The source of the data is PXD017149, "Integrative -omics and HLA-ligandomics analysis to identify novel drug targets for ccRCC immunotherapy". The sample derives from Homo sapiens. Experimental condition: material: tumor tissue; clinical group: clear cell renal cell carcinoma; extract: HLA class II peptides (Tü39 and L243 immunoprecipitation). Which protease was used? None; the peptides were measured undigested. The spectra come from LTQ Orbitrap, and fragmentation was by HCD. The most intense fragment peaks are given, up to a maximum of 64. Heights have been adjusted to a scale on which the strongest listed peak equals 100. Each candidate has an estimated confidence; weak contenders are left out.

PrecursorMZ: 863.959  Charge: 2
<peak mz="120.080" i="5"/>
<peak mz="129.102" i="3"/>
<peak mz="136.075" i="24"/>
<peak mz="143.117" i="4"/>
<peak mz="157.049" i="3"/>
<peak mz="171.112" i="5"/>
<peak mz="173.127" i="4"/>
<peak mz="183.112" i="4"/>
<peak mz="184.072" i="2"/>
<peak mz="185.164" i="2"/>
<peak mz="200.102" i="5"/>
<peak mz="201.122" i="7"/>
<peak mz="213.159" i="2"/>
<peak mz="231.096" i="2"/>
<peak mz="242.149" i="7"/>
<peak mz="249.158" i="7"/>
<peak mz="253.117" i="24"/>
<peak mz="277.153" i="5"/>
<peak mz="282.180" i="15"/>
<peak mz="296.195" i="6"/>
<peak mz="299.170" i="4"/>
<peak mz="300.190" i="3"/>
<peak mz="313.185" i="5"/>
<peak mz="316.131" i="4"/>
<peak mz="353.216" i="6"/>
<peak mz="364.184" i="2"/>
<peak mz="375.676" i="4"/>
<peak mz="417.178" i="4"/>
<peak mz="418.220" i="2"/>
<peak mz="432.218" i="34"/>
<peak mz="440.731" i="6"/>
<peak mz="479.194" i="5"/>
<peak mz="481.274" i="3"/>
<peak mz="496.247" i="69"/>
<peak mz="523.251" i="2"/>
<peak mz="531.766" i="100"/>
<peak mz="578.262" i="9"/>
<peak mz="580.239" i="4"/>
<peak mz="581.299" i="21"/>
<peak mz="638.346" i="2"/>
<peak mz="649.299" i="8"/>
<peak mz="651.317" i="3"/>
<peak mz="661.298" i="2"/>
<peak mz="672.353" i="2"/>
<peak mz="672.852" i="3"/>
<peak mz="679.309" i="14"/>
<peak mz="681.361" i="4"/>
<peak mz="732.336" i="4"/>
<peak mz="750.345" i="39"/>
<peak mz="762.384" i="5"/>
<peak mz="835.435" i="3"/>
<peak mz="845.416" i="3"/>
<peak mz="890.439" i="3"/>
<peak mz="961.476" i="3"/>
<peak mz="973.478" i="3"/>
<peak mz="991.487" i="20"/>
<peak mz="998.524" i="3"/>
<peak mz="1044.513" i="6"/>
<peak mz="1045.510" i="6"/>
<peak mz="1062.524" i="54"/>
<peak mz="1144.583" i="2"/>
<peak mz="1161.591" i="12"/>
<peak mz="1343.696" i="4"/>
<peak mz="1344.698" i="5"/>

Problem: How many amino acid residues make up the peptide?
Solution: Number of residues: 16.

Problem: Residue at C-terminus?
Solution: Alanine, written A.

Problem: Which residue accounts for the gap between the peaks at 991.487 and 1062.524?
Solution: The separation is 71.037, consistent with alanine (A) at residue mass 71.037.

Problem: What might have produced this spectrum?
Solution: TPAM[Oxidation]YVAIQAVLSLYA
Confidence: 99%

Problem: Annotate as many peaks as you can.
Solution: 136.075 [Y immonium], 171.112 [a2], 242.149 [a3], 253.117 [y2], 282.180 [int VLS-18], 299.170 [int QAV], 300.190 [int VLS], 313.185 [int AIQ], 316.131 [int PAM[Oxidation]], 364.184 [int SLY], 417.178 [b4], 479.194 [int PAM[Oxidation]Y], 578.262 [int PAM[Oxidation]YV], 580.239 [b5], 649.299 [int PAM[Oxidation]YVA], 651.317 [a6], 661.298 [b6-18], 679.309 [b6], 732.336 [b7-18], 750.345 [b7], 845.416 [b8-18], 973.478 [b9-18], 991.487 [b9], 998.524 [b10-64], 1044.513 [b10-18], 1045.510 [b10-18 isotope], 1062.524 [b10], 1161.591 [b11], 1343.696 [b13-18], 1344.698 [b13-18 isotope]

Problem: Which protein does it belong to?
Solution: Actin, cytoplasmic 2 (ACTG1, P63261), residues 129 to 144; the same sequence is also encoded elsewhere (other genes: 2).

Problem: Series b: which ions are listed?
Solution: b4, b5, b6, b7, b9, b10 and b11.